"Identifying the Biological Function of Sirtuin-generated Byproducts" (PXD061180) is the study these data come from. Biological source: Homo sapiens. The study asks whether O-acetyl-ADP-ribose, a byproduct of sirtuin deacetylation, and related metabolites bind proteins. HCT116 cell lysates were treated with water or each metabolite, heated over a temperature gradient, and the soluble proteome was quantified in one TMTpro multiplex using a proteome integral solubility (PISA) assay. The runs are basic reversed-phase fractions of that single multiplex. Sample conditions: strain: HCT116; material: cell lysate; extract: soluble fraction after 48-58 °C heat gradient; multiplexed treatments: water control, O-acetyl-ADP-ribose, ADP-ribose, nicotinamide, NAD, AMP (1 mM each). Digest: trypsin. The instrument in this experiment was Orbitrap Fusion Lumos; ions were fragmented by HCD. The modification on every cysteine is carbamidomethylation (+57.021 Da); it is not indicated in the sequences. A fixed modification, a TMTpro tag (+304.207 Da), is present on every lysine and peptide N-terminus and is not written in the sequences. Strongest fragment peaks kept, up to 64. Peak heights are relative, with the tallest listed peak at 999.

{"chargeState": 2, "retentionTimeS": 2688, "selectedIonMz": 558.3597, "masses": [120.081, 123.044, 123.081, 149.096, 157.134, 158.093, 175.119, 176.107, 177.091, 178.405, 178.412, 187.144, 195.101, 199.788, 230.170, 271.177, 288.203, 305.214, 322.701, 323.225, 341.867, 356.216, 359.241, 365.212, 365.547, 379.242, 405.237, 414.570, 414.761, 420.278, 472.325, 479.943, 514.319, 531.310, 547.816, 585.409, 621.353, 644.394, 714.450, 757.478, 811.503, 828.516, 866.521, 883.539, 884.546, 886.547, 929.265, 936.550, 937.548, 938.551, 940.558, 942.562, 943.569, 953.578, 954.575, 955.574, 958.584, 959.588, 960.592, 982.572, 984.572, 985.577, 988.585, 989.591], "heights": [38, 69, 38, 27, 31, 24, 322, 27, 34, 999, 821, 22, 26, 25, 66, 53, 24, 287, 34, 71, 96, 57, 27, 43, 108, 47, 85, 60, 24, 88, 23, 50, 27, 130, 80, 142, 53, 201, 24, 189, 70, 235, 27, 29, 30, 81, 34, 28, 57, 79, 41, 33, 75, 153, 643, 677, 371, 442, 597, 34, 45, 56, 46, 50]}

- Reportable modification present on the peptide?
  Modifications to report: none.

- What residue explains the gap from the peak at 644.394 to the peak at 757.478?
  gap=113.084; residue=leucine or isoleucine (L/I); residue mass=113.084

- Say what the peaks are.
  175.119 (y1 +R); 288.203 (y2 +I); 359.241 (y3 +A); 472.325 (y4 +L); 585.409 (y5 +L); 714.450 (y6 +E); 531.310 (b2 +PE); 644.394 (b3 +L); 757.478 (b4 +L); 828.516 (b5 +A); 158.093 (y1-NH3); 271.177 (y2-NH3); 305.214 (intact tag)

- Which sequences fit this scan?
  {"PELLAIR": "very likely, 90%"}

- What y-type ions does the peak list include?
  y1, y2, y3, y4, y5 and y6.

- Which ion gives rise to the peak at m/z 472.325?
  The ion y4 accounts for m/z 472.325: the last 4 residues (LAIR), charge 1+.